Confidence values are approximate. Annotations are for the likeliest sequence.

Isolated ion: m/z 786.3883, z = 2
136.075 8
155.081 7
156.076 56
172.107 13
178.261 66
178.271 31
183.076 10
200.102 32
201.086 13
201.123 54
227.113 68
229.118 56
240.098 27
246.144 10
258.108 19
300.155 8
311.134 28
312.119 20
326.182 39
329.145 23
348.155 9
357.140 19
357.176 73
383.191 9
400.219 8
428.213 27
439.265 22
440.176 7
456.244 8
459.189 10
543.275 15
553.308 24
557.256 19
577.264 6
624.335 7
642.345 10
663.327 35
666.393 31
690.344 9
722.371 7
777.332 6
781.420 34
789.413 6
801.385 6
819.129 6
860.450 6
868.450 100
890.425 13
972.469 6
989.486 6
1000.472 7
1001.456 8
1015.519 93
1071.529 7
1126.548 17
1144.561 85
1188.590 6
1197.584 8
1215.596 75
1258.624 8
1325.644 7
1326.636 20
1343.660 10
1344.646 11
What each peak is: 156.076 [y1 +H]; 227.113 [y2 +A]; 326.182 [y3 +V]; 439.265 [y4 +L]; 553.308 [y5 +N]; 666.393 [y6 +L]; 781.420 [y7 +D]; 868.450 [y8 +S]; 1015.519 [y9 +F]; 1144.561 [y10 +E]; 1215.596 [y11 +A]; 1343.660 [y12 +Q]; 229.118 [b2 +VE]; 357.176 [b3 +Q]; 428.213 [b4 +A]; 557.256 [b5 +E]; 1126.548 [y10-H2O]; 1197.584 [y11-H2O]; 1325.644 [y12-H2O]; 1326.636 [y12-NH3]; 663.327 [y12-H2O++]; 1001.456 [b9-H2O]; 201.123 [a2]; 400.219 [a4]; 172.107 [QA-CO internal]; 183.076 [AE-H2O internal]; 200.102 [QA internal]; 201.086 [AE internal]; 240.098 [EQ-H2O internal]; 258.108 [EQ internal]; 311.134 [EQA-H2O internal]; 329.145 [EQA internal]; 348.155 [AEF internal]; 456.244 [DLNL internal]
Call: VEQAEFSDLNLVAH
ID confidence: confident
Lower-ranked matches: n/a
PTMs: none; Molecular formula: C69H106N18O24; Precursor error: -0.4 ppm; Intensity explained: 77%; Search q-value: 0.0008; Observed mass: 1570.762 Da; Cleavage: one end was not made by the enzyme

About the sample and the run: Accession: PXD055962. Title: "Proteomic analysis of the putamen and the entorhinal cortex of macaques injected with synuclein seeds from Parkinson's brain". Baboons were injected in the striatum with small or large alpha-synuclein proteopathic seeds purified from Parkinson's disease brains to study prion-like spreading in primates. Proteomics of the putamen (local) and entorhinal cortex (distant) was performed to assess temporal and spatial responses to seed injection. Putamen and entorhinal cortex patches lysed in RIPA; 5 µg protein short SDS-PAGE, in-gel trypsin digestion, peptide extraction; label-free LC-MS/MS on Orbitrap Fusion Lumos. Sample details: organism: Papio (baboon). The digesting enzyme was trypsin. Acquisition: HCD on Orbitrap Fusion Lumos.